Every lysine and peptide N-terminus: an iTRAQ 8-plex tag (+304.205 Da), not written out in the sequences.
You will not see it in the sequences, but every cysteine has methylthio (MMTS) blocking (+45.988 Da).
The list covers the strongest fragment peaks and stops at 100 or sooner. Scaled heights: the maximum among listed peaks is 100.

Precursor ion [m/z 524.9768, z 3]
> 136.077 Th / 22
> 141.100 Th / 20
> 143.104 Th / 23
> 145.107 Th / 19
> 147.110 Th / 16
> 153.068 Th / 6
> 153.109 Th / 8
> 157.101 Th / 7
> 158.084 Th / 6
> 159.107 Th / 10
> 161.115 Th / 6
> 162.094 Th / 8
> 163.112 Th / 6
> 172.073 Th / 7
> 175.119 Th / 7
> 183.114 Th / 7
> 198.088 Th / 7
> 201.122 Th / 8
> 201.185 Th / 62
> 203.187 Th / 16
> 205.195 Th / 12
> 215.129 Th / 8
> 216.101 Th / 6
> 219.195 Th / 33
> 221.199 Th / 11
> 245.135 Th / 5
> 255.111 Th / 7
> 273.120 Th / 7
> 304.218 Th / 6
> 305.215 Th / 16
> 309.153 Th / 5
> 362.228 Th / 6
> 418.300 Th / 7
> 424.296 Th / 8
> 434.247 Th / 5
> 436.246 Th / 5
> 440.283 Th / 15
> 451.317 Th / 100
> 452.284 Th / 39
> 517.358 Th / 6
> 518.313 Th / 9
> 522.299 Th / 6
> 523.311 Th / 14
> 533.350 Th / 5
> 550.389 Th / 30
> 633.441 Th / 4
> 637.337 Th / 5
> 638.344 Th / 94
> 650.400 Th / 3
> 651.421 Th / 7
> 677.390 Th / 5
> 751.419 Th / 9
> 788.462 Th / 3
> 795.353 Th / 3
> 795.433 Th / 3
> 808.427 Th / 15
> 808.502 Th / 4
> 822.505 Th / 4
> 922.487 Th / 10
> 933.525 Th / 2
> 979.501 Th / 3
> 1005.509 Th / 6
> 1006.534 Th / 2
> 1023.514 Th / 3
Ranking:
  FADIGNTVK (secure, 99%)
Elemental formula: C57[13C]14H117N17[15N]2O20
Monoisotopic mass: 1571.9133 Da
Explained intensity: 39%
Bonds covered: 7 of 8
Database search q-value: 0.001
Order not fixed by the main ion series: G5-N6
Ion assignments: 273.120 (int. GNT), 451.317 (y1), 452.284 (b1), 523.311 (b2), 533.350 (y2-NH3), 550.389 (y2), 638.344 (b3), 651.421 (y3), 751.419 (b4), 822.505 (y5), 922.487 (b6), 1006.534 (b7-NH3)

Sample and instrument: The analysed material came from Homo sapiens. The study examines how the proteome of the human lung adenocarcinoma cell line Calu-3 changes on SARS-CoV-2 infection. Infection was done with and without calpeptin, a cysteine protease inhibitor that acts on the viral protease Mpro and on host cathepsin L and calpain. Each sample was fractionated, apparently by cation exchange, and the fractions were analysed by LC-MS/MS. Conditions of this sample: strain: Calu-3; material: cells. Protease for the digest: trypsin. Acquisition instrument: TripleTOF 5600.